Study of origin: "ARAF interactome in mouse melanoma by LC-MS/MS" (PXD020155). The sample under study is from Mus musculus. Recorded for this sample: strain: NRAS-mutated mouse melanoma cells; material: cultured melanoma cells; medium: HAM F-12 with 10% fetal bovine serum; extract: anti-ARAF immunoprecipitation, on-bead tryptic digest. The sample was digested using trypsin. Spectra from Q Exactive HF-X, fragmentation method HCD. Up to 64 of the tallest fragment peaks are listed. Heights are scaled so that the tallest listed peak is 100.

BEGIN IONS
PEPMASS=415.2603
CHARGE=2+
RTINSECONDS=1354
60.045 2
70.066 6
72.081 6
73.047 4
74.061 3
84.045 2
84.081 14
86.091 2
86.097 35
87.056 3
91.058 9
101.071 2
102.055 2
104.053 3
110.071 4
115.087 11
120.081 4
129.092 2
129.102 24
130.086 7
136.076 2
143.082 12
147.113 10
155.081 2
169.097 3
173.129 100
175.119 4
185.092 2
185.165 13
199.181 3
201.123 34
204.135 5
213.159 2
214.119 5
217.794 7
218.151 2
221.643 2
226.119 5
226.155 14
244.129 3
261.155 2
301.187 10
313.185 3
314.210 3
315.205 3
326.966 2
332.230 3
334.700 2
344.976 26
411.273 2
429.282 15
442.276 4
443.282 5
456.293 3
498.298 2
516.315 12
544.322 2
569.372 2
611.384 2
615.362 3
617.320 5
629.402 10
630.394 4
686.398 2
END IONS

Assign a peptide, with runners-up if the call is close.
SLLSPKGK
Confidence: 0.99

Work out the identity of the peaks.
a1 60.045
imm P 70.066
imm K-NH3 84.081
imm L/I 86.097
y1-H2O 129.102
y1-NH3 130.086
y1 147.113
a2 173.129
internal SP 185.092
b2 201.123
y2 204.135
internal PK 226.155
internal SPK 313.185
b3 314.210
y6 2+ 315.205
y3 332.230
y4-H2O 411.273
y4 429.282
b5 498.298
y5 516.315
y6-H2O 611.384
y6 629.402

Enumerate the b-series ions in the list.
b2, b3 and b5.

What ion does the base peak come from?
That peak, m/z 173.129, is a2: the first 2 residues (SL), charge 1+, minus CO.